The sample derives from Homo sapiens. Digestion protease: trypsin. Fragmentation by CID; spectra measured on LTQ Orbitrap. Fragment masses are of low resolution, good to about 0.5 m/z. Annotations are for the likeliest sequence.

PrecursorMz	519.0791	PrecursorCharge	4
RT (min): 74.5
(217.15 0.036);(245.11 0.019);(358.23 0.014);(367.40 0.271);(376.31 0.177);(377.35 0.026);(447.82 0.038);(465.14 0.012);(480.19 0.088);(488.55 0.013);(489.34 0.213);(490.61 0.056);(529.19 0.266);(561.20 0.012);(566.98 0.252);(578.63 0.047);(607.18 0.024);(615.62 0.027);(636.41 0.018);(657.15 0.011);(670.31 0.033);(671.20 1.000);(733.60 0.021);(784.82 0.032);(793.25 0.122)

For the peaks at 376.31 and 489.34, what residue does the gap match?
Spacing 113.03 -> leucine or isoleucine (L/I), residue mass 113.08.

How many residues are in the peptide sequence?
Residue count: 15.

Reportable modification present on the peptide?
Yes. The peptide carries the following: a TMT 6/10/11-plex tag on the N-terminus and a TMT 6/10/11-plex tag on K15.

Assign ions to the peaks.
376.31 y1, 489.34 y2, 636.41 y3, 733.60 y4, 367.40 y4++, 529.19 b8++, 578.63 b9++, 671.20 b11++, 793.25 b13++, 377.35 y1 isotope

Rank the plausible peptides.
#1 (tmt)-VPLALHPVVGQPFLK(tmt)	0.99

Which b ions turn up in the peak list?
b8, b9, b11 and b13.